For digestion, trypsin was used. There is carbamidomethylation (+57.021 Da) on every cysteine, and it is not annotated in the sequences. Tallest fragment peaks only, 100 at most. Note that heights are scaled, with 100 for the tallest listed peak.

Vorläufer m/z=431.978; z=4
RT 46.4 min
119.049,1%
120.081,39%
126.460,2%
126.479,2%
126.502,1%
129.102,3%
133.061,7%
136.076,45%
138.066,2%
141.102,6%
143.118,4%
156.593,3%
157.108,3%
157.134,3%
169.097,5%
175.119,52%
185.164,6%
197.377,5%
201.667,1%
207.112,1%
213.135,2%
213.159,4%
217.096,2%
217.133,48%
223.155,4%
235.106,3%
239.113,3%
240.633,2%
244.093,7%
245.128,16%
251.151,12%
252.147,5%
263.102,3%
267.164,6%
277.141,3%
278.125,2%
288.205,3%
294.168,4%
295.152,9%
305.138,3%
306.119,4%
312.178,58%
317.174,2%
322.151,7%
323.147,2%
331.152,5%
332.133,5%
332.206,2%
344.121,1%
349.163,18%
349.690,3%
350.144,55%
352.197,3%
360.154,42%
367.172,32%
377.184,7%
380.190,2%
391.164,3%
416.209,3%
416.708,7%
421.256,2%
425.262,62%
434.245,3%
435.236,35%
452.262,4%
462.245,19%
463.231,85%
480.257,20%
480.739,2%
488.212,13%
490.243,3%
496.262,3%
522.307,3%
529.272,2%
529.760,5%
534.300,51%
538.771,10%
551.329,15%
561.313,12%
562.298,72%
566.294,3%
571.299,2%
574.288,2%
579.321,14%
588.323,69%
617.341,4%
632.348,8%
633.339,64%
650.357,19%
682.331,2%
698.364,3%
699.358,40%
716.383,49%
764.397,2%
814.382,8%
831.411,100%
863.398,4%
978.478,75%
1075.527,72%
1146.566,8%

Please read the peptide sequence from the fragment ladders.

The precursor at m/z 431.978 with charge 4+ has a neutral mass of 1723.883 Da.

From a start of water plus a proton (19.018), the y ions read from the C-terminal end:
y1 175.119: +156.101 = R
y2 312.178: +137.059 = H
y3 425.262: +113.084 = L/I
y4 588.323: +163.061 = Y
y5 716.383: +128.060 = Q
y6 831.411: +115.028 = D
y7 978.478: +147.067 = F
y8 1075.527: +97.049 = P
y9 1146.566: +71.039 = A
Difference between MH+ and the last y ion: 578.32 = a gap, not read here

The b ions, taken from the N-terminus, build up from a proton (1.007):
b? 367.172: +366.165 = a gap, not read here
b? 480.257: +113.085 = L/I
b? 579.321: +99.064 = V
b? 650.357: +71.036 = A

Combined: (366.165 Da)LVAPFDQYLHR. These steps give only the mass of each gap. Mass does not tell L from I, so L stands for either.

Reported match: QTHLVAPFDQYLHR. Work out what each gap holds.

The gap of 366.165 is QTH, calculated 366.165.
Calculated mass 1723.879 Da; observed 1723.883 Da.

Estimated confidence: 0.99
Peak annotations:
- immonium F, 120.081
- immonium Y, 136.076
- AP-28 internal, 141.102
- y2^2+, 156.593
- y1-18, 157.108
- AP internal, 169.097
- y1, 175.119
- LV-28 internal, 185.164
- y3^2+, 213.135
- LV internal, 213.159
- PF-28 internal, 217.133
- HL-28 internal, 223.155
- FD-28 internal, 235.106
- TH internal, 239.113
- b4^2+, 240.633
- DQ internal, 244.093
- PF internal, 245.128
- HL internal, 251.151
- FD internal, 263.102
- y2-18, 294.168
- y2-17, 295.152
- y2, 312.178
- b6-17^2+, 317.174
- b3-18, 349.163
- b3-17, 350.144
- THL internal, 352.197
- PFD internal, 360.154
- b3, 367.172
- FDQ internal, 391.164
- y6^2+, 416.209
- HLVA internal, 421.256
- y3, 425.262
- a4, 452.262
- b4-18, 462.245
- b4-17, 463.231
- b4, 480.257
- y7-18^2+, 480.739
- PFDQ internal, 488.212
- y8-17^2+, 529.760
- a5, 551.329
- b5-18, 561.313
- b5-17, 562.298
- y4-17, 571.299
- b5, 579.321
- y4, 588.323
- b6-18, 632.348
- b6-17, 633.339
- b6, 650.357
- b12-18^2+, 698.364
- y5-17, 699.358
- y5, 716.383
- y6-17, 814.382
- y6, 831.411
- y7, 978.478
- y8, 1075.527
- y9, 1146.566